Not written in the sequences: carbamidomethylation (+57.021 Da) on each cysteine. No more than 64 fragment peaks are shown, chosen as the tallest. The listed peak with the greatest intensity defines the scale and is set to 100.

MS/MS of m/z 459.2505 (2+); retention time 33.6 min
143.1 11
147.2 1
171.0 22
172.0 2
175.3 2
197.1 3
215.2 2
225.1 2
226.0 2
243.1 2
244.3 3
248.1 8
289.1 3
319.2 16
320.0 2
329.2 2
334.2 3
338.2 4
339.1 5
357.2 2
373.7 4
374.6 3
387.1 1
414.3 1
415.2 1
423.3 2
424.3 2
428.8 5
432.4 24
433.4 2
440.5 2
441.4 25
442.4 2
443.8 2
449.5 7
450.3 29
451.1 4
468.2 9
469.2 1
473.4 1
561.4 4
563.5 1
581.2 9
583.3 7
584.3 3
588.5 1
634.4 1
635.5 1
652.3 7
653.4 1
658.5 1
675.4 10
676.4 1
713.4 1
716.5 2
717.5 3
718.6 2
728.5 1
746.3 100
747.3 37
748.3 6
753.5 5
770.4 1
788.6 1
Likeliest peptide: EINELATK
Confidence in the match: confident
Not ruled out: none
PTMs: none; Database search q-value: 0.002; Protein: Dihydrolipoamide acetyltransferase component of pyruvate dehydrogenase complex (HNR31_000919, A0A7W0BZI2); Stretches of unproven order: E1-I2, T7-K8
Matched peaks:
  248.1 y2
  319.2 y3
  432.4 y4
  561.4 y5
  675.4 y6
  338.2 y6(2+)
  225.1 b2-H2O
  339.1 b3-H2O
  468.2 b4-H2O
  581.2 b5-H2O
  652.3 b6-H2O
  753.5 b7-H2O
  450.3 precursor-H2O(2+)
  433.4 y4+i
  653.4 b6-H2O+i
  676.4 y6+i

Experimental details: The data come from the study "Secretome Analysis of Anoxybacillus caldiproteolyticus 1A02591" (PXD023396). Sampled organism(s): Thermaerobacillus caldiproteolyticus. The sample: strain: 1A02591; material: culture supernatant (secretome); medium: casein medium (0.3% casein, 0.2% yeast extract, artificial seawater, pH 7.5); time: 12 h growth at 55°C; extract: TCA/acetone precipitated proteins, trypsin digest; genome: JAEILW000000000. Protein cleavage by trypsin. How were the spectra acquired? On LTQ Orbitrap Elite, using CID. Fragment masses are of low resolution, good to about 0.5 m/z.